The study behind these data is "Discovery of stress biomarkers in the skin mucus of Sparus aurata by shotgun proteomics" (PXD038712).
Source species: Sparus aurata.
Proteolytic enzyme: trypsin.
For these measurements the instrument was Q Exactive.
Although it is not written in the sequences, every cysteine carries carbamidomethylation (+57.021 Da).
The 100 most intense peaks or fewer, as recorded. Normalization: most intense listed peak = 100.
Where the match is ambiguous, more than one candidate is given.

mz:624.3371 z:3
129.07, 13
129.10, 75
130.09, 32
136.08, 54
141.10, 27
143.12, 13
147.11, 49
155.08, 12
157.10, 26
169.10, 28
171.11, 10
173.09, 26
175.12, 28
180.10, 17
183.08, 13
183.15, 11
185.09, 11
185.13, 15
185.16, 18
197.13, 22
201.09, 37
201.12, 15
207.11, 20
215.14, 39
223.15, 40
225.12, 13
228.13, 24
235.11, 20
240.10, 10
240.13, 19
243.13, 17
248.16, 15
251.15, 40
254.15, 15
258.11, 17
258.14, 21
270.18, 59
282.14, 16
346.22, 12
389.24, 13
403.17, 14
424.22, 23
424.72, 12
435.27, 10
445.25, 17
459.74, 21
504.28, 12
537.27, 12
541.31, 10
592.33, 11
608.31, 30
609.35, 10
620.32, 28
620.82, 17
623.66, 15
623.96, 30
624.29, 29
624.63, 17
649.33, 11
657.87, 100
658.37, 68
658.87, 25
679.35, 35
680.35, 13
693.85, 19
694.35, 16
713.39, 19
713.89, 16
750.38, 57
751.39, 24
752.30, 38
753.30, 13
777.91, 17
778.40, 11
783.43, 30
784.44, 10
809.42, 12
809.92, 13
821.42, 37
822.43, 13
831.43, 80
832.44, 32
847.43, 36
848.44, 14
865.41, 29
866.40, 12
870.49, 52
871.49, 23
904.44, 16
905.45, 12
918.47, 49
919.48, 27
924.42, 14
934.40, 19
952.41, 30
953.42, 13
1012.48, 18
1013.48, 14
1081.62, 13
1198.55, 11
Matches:
1. EAVQEPPIHPGLVDLEK: 0.99
Modifications: none | Theoretical neutral mass: 1869.9836 Da | Precursor error: +3.1 ppm | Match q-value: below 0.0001
Fragment ions:
147.11,y1
389.24,y3
870.49,y8
504.28,y9 2+
657.87,y12 2+
201.09,b2
129.10,y1-H2O
130.09,y1-NH3
258.14,y2-H2O
713.39,y13-H2O 2+
777.91,y14-NH3 2+
183.08,b2-H2O
282.14,b3-H2O
173.09,a2
270.18,int GLV
445.25,int PPIH
658.37,y12 2+ M+1
658.87,y12 2+ M+2
713.89,y13-H2O 2+ M+1
871.49,y8 M+1